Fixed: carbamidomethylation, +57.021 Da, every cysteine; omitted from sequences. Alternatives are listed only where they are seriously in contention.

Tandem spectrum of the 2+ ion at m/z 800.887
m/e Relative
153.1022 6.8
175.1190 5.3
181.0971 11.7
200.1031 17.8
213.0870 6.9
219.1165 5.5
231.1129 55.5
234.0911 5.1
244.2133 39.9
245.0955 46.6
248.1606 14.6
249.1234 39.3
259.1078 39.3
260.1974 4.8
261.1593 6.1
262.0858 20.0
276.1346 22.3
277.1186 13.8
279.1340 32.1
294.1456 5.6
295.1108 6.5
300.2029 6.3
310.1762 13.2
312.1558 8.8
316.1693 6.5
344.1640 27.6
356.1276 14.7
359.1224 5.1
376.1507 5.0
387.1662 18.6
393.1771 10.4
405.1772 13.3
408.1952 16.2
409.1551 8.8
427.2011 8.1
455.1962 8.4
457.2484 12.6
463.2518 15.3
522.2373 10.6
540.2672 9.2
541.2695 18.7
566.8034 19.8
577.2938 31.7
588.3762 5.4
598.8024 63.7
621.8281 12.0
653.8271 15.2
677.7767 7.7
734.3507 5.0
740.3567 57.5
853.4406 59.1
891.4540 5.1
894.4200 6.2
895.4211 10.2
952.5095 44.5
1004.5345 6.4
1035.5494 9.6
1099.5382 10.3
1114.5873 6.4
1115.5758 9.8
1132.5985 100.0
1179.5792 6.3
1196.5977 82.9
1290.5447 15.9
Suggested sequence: EFQPM[+15.9949]VLYNSQTK [firm, 99%]
Bonds covered: 9 of 12 | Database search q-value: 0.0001
Labelled peaks: y10-CH4SO (1132.5985), y10 (1196.5977), y10(2+) (598.8024), y7 (853.4406), y6 (740.3567), internal PM[+15.9949] (245.0955), y8 (952.5095), b2-H2O (259.1078), a2 (249.1234), y5 (577.2938), internal PM[+15.9949]V (344.1640), internal FQ (276.1346), y10-CH4SO(2+) (566.8034), y9-H2O(2+) (541.2695), b3-H2O (387.1662), y4 (463.2518), y11-H2O(2+) (653.8271), y2 (248.1606), b2 (277.1186), b3 (405.1772), internal PM[+15.9949]VL (457.2484), y9 (1099.5382), y9-CH4SO (1035.5494), y10-NH3 (1179.5792), internal PM[+15.9949]VLYN (734.3507)

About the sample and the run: Source species: Entamoeba histolytica HM-1:IMSS. Conditions of this sample: strain: HM-1:IMSS; material: trophozoites; genotype: empty vector (pEhEx-HA mock); treatment: DSP crosslinking; medium: BIS medium; extract: anti-HA co-immunoprecipitation eluate. The proteins were cleaved with trypsin. The mass spectrometer was Orbitrap Fusion Lumos.